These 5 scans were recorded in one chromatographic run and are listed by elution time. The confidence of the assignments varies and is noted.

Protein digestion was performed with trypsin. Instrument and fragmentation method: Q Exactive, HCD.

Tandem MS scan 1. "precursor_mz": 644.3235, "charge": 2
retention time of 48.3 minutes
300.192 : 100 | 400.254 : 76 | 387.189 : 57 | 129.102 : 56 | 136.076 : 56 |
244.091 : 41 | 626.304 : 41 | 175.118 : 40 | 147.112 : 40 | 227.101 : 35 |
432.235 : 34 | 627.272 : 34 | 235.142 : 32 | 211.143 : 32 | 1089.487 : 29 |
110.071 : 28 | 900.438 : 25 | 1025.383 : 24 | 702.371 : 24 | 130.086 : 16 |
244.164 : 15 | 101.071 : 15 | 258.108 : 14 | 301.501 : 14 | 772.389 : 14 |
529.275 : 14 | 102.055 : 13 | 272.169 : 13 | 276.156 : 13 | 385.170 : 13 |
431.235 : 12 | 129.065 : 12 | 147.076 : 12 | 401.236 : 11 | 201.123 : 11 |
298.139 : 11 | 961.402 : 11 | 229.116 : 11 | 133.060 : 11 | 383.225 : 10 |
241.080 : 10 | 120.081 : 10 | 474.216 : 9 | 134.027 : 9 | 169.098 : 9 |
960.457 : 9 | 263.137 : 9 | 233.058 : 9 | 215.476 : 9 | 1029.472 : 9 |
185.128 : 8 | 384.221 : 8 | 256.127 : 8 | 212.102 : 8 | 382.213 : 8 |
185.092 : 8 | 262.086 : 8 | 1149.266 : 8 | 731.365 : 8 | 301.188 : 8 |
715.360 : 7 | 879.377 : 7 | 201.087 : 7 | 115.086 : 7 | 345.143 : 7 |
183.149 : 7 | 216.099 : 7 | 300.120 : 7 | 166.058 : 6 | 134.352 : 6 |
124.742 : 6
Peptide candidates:
#1 LDGTQGSVQEPR at M+1 - moderate, 80%
#2 something unlisted - very low, 20%
Matched peaks: 387.189 = b(4), 175.118 = y(1), 900.438 = y(8), 101.071 = immonium Q, 772.389 = y(7), 529.275 = y(4), 102.055 = immonium E, 272.169 = y(2), 201.123 = a(2), 229.116 = b(2), 715.360 = y(6)

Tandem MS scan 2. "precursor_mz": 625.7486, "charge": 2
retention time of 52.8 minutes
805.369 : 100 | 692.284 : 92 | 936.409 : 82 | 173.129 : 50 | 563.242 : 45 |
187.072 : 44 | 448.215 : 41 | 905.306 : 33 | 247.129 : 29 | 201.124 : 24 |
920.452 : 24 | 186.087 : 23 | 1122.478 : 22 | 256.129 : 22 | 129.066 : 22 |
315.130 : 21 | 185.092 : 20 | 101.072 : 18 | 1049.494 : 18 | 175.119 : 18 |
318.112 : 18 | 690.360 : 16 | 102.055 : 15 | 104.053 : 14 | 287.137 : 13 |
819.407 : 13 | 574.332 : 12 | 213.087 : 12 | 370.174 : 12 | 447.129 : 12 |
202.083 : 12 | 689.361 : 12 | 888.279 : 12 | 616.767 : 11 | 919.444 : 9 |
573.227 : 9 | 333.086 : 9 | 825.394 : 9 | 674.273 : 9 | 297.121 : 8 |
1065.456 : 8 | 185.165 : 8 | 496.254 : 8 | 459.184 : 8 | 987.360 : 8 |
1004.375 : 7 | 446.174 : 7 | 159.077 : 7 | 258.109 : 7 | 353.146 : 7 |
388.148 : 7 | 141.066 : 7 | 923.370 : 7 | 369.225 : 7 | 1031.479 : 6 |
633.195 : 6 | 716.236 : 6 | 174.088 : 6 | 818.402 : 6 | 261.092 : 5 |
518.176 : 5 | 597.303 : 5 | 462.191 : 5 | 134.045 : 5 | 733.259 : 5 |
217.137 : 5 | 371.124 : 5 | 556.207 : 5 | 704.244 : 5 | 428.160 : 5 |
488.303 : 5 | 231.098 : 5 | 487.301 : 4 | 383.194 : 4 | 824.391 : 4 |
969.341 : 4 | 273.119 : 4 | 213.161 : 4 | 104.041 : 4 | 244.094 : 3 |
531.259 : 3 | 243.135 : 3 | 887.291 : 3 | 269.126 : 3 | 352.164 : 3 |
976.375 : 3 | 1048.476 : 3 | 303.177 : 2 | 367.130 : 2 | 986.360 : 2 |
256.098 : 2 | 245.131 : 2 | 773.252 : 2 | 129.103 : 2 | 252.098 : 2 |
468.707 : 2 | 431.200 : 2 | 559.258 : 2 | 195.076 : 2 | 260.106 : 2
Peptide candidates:
#1 NSADANC[+57.0215]GDVID - high, 90%
PTMs: carbamidomethylation on C7
Chemical formula: C47H75N15O23S
Precursor error: -4.4 ppm
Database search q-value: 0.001
Order taken from the database: N1-S2, G8-D9
Matched peaks: 905.306 = b(9), 247.129 = y(2), 202.083 = b(2), 888.279 = b(9)-NH3, 573.227 = b(6), 459.184 = b(5), 1004.375 = b(10), 388.148 = b(4), 716.236 = b(7)-NH3, 174.088 = a(2), 134.045 = y(1), 733.259 = b(7), 371.124 = b(4)-NH3, 273.119 = b(3), 887.291 = b(9)-H2O, 976.375 = a(10), 986.360 = b(10)-H2O, 773.252 = b(8)-NH3

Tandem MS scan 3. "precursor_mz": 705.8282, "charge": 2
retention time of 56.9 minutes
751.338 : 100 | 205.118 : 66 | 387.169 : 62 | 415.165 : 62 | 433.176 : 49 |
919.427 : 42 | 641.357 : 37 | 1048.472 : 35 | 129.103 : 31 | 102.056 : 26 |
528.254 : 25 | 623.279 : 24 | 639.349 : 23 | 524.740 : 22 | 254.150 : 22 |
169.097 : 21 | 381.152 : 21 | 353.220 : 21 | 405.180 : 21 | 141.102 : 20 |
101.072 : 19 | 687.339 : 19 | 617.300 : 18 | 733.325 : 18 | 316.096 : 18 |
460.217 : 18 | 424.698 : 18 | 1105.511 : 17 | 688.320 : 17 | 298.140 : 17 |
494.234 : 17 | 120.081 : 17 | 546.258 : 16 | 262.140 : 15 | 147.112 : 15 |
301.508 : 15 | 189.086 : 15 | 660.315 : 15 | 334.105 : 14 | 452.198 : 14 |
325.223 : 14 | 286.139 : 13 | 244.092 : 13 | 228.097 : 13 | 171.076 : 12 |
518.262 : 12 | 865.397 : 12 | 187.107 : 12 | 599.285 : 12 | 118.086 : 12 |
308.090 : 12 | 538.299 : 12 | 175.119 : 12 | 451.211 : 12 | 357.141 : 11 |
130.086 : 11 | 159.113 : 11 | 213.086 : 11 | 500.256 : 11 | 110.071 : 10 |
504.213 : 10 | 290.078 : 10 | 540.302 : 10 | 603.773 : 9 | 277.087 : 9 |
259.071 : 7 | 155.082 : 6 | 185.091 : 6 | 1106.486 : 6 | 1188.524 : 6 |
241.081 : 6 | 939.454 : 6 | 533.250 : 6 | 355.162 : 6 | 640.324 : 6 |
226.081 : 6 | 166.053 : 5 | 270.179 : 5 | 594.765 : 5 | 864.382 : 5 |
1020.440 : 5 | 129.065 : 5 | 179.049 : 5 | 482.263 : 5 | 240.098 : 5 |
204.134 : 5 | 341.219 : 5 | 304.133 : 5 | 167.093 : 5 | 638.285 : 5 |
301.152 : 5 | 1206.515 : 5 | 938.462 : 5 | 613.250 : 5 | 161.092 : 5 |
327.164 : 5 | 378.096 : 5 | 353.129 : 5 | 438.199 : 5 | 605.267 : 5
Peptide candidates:
#1 [+57.0215]-EGHLEQPAEGTSV - very low, 35%
#2 E[+57.0215]GHLEQPAEGTSV - very low, 20%
#3 EGH[+57.0215]LEQPAEGTSV - very low, 15%
#4 something unlisted - very low, 30%
These differ only in where the modification sits.
Matched peaks (top candidate): 751.338 = b(6), 205.118 = y(2), 919.427 = b(8), 1048.472 = b(9), 102.056 = immonium E, 623.279 = b(5), 524.740 = b(9)++, 381.152 = b(3), 101.072 = immonium Q, 733.325 = b(6)-H2O, 460.217 = b(8)++, 424.698 = b(7)++, 298.140 = int PAE, 494.234 = b(4), 660.315 = y(7), 244.092 = b(2), 187.107 = y(2)-H2O, 118.086 = y(1), 451.211 = b(8)-H2O++, 110.071 = immonium H, 603.773 = b(11)++, 1188.524 = b(11)-H2O, 355.162 = int EQP, 226.081 = b(2)-H2O, 594.765 = b(11)-H2O++, 638.285 = b(12)-H2O++, 605.267 = b(5)-H2O

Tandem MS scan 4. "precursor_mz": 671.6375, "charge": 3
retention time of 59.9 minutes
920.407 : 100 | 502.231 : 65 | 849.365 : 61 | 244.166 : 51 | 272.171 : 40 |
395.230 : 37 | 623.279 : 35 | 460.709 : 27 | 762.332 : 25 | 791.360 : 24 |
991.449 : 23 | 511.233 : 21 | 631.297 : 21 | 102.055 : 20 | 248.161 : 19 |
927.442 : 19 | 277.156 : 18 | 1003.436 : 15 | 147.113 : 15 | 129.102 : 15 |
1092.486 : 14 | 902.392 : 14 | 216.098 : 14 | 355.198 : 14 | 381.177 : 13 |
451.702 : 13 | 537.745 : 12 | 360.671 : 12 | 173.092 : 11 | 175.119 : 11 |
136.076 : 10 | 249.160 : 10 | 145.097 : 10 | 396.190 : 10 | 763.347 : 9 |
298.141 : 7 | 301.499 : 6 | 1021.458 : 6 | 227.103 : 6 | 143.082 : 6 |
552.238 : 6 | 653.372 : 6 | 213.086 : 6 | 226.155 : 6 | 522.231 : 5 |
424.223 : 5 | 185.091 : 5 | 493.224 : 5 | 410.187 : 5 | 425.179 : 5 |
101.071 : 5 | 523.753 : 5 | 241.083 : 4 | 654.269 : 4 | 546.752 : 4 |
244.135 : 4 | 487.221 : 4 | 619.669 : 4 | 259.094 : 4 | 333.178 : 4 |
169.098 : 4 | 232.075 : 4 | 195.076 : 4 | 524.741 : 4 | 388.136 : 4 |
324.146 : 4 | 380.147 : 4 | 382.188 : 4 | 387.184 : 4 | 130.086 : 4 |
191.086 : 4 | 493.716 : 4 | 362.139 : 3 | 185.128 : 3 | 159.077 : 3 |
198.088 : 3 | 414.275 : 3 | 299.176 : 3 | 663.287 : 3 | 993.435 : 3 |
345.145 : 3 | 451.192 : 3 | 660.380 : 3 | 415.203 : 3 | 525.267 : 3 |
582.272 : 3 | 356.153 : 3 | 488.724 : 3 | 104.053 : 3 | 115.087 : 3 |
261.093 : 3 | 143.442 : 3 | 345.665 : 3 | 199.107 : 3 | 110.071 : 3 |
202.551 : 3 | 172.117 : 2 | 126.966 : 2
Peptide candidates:
#1 TPSHEAPAETAASMEQ[+0.9840]EPK at M+1 - high, 90%
PTMs: deamidation on Q16
Chemical formula: C83H130N22O34S
Order taken from the database: T1-P2, S3-E5, E15-E17
Matched peaks: 920.407 = b(9), 502.231 = b(10)-H2O++, 849.365 = y(7), 244.166 = y(2), 623.279 = b(6), 460.709 = b(9)++, 762.332 = y(6), 791.360 = b(8), 991.449 = y(9), 511.233 = b(10)++, 631.297 = y(5), 102.055 = immonium E, 1003.436 = b(10)-H2O, 147.113 = y(1), 129.102 = y(1)-H2O, 1092.486 = b(11), 902.392 = b(9)-H2O, 355.198 = y(3)-H2O, 451.702 = b(9)-H2O++, 537.745 = b(11)-H2O++, 360.671 = b(7)++, 173.092 = int TA, 145.097 = int TA-CO, 396.190 = b(8)++, 298.141 = int EAP, 1021.458 = b(10), 227.103 = int EP, 143.082 = int AA, 552.238 = b(5), 226.155 = y(2)-H2O, 522.231 = int PSHEA, 185.091 = int PS, 425.179 = y(7)++, 241.083 = int EQ[+0.9840]-H2O, 546.752 = b(11)++, 487.221 = y(9)-H2O++, 259.094 = int EQ[+0.9840], 169.098 = int AP, 388.136 = int EQ[+0.9840]E, 387.184 = b(8)-H2O++, 130.086 = y(1)-NH3, 159.077 = int AS, 451.192 = int PSHE, 582.272 = b(12)++, 104.053 = immonium M, 115.087 = int AA-CO, 261.093 = int ME, 199.107 = b(2), 110.071 = immonium H

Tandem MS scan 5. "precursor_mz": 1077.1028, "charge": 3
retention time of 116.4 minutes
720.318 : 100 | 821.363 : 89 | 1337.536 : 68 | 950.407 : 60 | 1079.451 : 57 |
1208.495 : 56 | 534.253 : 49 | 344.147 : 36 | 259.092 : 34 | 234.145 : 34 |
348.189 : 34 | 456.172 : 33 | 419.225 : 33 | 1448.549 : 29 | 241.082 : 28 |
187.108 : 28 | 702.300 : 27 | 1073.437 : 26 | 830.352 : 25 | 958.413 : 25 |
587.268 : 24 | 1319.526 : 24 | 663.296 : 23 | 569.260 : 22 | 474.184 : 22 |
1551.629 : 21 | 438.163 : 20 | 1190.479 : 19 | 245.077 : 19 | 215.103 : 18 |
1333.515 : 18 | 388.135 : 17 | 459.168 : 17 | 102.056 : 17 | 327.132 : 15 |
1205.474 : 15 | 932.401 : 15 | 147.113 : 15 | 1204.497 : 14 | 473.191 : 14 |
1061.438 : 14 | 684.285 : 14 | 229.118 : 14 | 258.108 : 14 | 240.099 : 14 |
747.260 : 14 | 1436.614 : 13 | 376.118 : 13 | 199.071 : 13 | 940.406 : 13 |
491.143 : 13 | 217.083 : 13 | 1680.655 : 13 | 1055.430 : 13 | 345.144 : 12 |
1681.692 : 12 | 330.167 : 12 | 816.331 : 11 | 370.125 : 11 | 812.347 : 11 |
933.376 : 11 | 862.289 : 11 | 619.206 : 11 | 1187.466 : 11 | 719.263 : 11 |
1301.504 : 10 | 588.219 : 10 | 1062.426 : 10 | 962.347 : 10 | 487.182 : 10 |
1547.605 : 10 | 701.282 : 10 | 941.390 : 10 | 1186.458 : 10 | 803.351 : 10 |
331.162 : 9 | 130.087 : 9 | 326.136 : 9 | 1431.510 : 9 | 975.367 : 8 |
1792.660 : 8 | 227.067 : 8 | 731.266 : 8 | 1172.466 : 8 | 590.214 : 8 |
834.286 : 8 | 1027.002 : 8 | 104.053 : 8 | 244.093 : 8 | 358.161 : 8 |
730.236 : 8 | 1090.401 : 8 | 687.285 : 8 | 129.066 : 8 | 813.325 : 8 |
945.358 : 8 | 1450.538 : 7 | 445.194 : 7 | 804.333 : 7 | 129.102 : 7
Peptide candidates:
#1 EQSELDQQDMEDVEDVEEEETGEDANSK at M+2 - very high, 99%
PTMs: none
Chemical formula: C126H195N33O64S
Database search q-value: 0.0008
Order taken from the database: E1-Q2, M10-E11
Matched peaks: 720.318 = y(7), 821.363 = y(8), 1337.536 = y(12), 950.407 = y(9), 1079.451 = y(10), 1208.495 = y(11), 534.253 = y(5), 344.147 = int EDV, 259.092 = int EE, 234.145 = y(2), 348.189 = y(3), 456.172 = b(4)-H2O, 419.225 = y(4), 1448.549 = b(12), 241.082 = b(2)-NH3, 187.108 = int DV-CO, 702.300 = b(6), 1073.437 = b(9), 830.352 = b(7), 958.413 = b(8), 587.268 = b(5), 1319.526 = y(12)-H2O, 663.296 = y(6), 569.260 = b(5)-H2O, 474.184 = b(4), 1551.629 = y(14), 1190.479 = y(11)-H2O, 245.077 = int ED, 215.103 = int DV, 1333.515 = b(11), 388.135 = int EEE, 102.056 = a(1), 327.132 = b(3)-H2O, 932.401 = y(9)-H2O, 147.113 = y(1), 473.191 = int EDVE, 1061.438 = y(10)-H2O, 684.285 = b(6)-H2O, 229.118 = int LD, 258.108 = b(2), 240.099 = b(2)-H2O, 1436.614 = y(13), 376.118 = int DME, 199.071 = int SE-H2O, 940.406 = b(8)-H2O, 491.143 = int DMED, 217.083 = int SE, 1055.430 = b(9)-H2O, 345.144 = b(3), 330.167 = int SEL, 370.125 = int EEE-H2O, 812.347 = b(7)-H2O, 933.376 = y(9)-NH3, 1062.426 = y(10)-NH3, 487.182 = int DQQD, 1547.605 = b(13), 941.390 = b(8)-NH3, 803.351 = y(8)-H2O, 331.162 = y(3)-NH3, 130.087 = y(1)-NH3, 326.136 = int EDV-H2O, 227.067 = int ED-H2O, 104.053 = immonium M, 244.093 = int DQ, 358.161 = int ELD, 813.325 = b(7)-NH3, 445.194 = int SELD, 804.333 = y(8)-NH3, 129.102 = y(1)-H2O